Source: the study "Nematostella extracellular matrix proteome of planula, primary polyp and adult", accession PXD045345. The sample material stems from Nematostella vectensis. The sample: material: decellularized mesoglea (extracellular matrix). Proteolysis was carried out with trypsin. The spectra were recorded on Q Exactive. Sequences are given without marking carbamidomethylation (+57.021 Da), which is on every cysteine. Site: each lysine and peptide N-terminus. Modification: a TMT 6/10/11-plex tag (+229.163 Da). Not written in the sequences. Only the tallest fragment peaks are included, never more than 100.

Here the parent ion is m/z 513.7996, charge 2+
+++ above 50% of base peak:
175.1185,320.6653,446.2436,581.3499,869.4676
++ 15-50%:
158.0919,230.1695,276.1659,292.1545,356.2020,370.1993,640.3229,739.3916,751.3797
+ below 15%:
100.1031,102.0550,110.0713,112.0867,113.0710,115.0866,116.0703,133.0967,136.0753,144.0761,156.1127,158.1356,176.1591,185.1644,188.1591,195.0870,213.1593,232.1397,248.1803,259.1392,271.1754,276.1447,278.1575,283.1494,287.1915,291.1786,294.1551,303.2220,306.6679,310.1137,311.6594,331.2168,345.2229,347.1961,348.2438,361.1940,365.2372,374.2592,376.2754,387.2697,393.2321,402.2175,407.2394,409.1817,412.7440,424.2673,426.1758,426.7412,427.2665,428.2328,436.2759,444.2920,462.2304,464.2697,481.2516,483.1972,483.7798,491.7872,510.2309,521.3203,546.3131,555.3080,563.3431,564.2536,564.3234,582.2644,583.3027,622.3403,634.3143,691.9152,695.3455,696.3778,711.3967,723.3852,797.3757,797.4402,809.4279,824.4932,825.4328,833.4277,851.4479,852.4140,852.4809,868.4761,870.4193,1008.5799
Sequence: TDHGVIR (high, 98%)
Modifications: only the fixed ones | Elemental formula: C41[13C]4H76N13[15N]O13 | Theoretical neutral mass: 1025.5821 Da | Explained intensity: 60% | Backbone bonds with an ion: 6 of 6 | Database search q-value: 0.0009 | From protein: Dimethylglycine dehydrogenase, mitochondrial (NEMVEDRAFT_v1g243380, A7S7H8) | Protein positions: 237-243 | Species: Nematostella vectensis
Fragment ions:
ion	m/z
y5	581.35
y1	175.12
b4 2+	320.67
b2	446.24
whole tag	230.17
b5	739.39
b4	640.32
b5 2+	370.20
y1-NH3	158.09
a5	711.40
y2-NH3	271.18
b1	331.22
imm H	110.07
y4	444.29
imm R-NH3	112.09
int HGV	294.16
b3	583.30
y5-NH3	564.32
int HG	195.09
y6	696.38
b6 2+	426.74
int HGVI	407.24
b4-H2O 2+	311.66
a1	303.22
b6	852.48
a3	555.31
b2-H2O	428.23
int VI-CO	185.16
int DHGV	409.18
y3	387.27
b5-H2O 2+	361.19
int DHG	310.11
y4-NH3	427.27
int VI	213.16
y5 2+	291.18